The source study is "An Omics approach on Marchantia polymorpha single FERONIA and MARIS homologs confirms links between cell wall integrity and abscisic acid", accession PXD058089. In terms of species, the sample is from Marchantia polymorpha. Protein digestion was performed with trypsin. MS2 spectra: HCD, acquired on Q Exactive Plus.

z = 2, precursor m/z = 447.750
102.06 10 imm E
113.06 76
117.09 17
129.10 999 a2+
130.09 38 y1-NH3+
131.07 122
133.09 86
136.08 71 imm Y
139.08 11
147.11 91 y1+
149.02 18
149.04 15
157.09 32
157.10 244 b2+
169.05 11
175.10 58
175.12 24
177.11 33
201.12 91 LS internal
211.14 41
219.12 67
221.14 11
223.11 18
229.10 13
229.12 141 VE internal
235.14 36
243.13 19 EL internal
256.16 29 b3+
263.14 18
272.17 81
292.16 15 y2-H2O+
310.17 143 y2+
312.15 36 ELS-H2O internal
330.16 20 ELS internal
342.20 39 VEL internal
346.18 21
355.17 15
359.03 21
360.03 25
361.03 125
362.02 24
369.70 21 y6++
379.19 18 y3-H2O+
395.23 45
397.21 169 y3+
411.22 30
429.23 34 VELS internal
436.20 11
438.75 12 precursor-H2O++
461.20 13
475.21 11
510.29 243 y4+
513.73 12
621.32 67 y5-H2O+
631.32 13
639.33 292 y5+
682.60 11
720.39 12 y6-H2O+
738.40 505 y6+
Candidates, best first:
- GVVELSYK	99%
Mods: none
Chemical formula: C41H67N9O13
Theoretical neutral mass: 893.4858 Da
Bond coverage: 6 of 7
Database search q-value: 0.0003
Source protein: Uncharacterized protein (AXG93_2727s1350, A0A176VBT1)
Location: 113-120
Taxon: Marchantia polymorpha
Observed mass: 893.485 Da